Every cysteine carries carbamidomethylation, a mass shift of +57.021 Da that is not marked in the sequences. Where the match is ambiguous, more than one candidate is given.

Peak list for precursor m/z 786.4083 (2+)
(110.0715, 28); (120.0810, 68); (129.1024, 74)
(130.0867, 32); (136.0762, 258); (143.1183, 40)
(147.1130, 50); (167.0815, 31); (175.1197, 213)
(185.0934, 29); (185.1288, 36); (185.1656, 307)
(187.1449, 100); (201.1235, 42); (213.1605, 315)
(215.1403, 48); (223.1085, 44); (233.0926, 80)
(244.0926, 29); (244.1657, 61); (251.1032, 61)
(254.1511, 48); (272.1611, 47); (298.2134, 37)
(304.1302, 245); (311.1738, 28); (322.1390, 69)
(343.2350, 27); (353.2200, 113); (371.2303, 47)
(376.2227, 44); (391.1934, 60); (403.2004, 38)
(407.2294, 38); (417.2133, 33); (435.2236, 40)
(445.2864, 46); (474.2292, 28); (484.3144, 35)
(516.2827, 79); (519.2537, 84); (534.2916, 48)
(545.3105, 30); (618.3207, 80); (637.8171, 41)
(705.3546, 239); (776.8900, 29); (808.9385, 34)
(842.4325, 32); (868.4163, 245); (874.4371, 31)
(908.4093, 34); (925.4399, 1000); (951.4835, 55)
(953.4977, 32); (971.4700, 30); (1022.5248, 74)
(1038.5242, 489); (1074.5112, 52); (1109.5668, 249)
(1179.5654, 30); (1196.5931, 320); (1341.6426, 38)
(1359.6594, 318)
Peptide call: LVYSALGYSVQTDR - 99%
Mods: none
Calculated mass: 1570.7991 Da
Error: +1.9 ppm
Explained intensity: 77%
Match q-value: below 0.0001
Peak labels:
175.1197	y1
391.1934	y3
519.2537	y4
618.3207	y5
705.3546	y6
868.4163	y7
925.4399	y8
1038.5242	y9
1109.5668	y10
1196.5931	y11
1359.6594	y12
213.1605	b2
376.2227	b3
534.2916	b5
908.4093	y8-NH3
1179.5654	y11-NH3
1341.6426	y12-H2O
516.2827	b5-H2O
185.1656	a2
185.1288	int AL
223.1085	int YS-CO
233.0926	int YS-H2O
251.1032	int YS
254.1511	int SAL-H2O
272.1611	int SAL
304.1302	int YSA-H2O
322.1390	int YSA
435.2236	int YSAL
136.0762	Imm-Y

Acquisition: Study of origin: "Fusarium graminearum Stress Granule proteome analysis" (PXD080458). Sampled organism(s): Fusarium graminearum. The protein sample was treated with trypsin for digestion. Source instrument: Q Exactive.